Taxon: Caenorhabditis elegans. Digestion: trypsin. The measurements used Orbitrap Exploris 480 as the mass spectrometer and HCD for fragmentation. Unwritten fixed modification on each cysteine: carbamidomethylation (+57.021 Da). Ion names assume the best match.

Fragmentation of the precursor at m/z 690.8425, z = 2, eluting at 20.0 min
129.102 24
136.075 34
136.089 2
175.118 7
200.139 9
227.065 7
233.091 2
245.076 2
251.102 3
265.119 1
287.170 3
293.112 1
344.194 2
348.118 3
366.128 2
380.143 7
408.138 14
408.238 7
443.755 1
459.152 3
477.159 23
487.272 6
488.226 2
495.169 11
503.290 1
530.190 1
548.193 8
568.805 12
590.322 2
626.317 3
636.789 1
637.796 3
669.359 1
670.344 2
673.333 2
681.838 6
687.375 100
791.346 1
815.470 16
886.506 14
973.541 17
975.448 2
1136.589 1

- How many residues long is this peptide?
  It has 13 residues.

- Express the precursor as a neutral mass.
  Neutral mass: 1379.670 Da; formula: (m/z − 1.00728) × 2.

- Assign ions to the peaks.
  Imm-Y: 136.08
y1: 175.12
int. AK: 200.14
b2-H2O: 227.07
int. YS-H2O: 233.09
b2: 245.08
int. YS: 251.10
int. SAK: 287.17
y7++: 344.19
int. DYS-H2O: 348.12
int. DYS: 366.13
a3: 380.14
b3: 408.14
y8++: 408.24
y9++: 443.76
b4-H2O: 477.16
y10++: 487.27
b4: 495.17
y5: 503.29
b5-H2O: 548.19
y11++: 568.81
y6: 590.32
y12++: 626.32
y7-H2O: 669.36
y7-NH3: 670.34
precursor-H2O++: 681.84
y7: 687.38
b7: 791.35
y8: 815.47
y9: 886.51
y10: 973.54
y11: 1136.59

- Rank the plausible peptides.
  [Acetyl]-SDYSAKPSGSLAR
Estimated confidence: very strong, 99%

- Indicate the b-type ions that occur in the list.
  b2, b3, b4 and b7.